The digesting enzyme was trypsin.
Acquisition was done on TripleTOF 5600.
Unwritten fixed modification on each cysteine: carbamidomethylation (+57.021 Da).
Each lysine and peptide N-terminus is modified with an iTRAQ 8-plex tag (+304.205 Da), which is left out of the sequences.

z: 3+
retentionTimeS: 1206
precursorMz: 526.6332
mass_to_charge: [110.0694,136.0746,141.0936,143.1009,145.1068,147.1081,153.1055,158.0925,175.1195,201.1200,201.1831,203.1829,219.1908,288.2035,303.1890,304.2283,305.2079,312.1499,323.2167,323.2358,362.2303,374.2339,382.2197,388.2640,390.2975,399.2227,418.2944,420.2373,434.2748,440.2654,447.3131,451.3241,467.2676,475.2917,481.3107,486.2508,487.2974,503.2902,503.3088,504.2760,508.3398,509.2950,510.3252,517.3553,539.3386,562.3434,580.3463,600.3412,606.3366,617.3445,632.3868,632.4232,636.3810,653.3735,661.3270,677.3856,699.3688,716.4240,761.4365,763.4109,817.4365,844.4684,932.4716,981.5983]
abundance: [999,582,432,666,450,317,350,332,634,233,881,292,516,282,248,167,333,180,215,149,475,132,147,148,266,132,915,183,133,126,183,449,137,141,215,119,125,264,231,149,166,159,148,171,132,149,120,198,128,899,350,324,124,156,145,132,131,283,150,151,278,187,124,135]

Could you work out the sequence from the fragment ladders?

The precursor m/z of 526.6332 at charge 3+ translates to a neutral mass of 1576.878 Da.

y-ion ladder, read starting at the C-terminus, from H2O plus a proton (19.018):
y1 175.1195: +156.1017 = R
y2 288.2035: +113.0840 = L/I
y4 503.2902: +215.0867 = a gap that may be N + T, or Q + S (this step gives no order)
y5 617.3445: +114.0543 = N
Taking the last y ion from MH+ leaves 960.54 = a stretch that the mass alone does not identify

b series, reading in from the N-terminus, initial value a proton (1.007):
b1 418.2944: +417.2871 = L/I with the terminal +304.21
b2 517.3553: +99.0609 = V
b3 632.3868: +115.0315 = D
b4 761.4365: +129.0497 = E

b 761.4365 plus y 617.3445 differs from the neutral mass plus two protons by 200.11 = a gap that may be L/I + S, or T + V (this step gives no order)

Together the steps give LVDE[200.11]N[215.0867]LR, with each open stretch written as its mass. L = Leu or Ile.

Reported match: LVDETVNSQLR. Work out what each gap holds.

TV weighs 200.116, for the gap of 200.11.
SQ weighs 215.091, for the gap of 215.0867.
The whole peptide comes to 1576.873 Da, against 1576.878 measured.

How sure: 99%
What each peak is: 175.1195 (y1 +R); 288.2035 (y2 +L); 503.2902 (y4 +SQ); 617.3445 (y5 +N); 817.4365 (y7 +TV); 418.2944 (b1 +L); 517.3553 (b2 +V); 632.3868 (b3 +D); 761.4365 (b4 +E); 158.0925 (y1-NH3); 699.3688 (y6-NH3); 844.4684 (b5-H2O); 390.2975 (a1)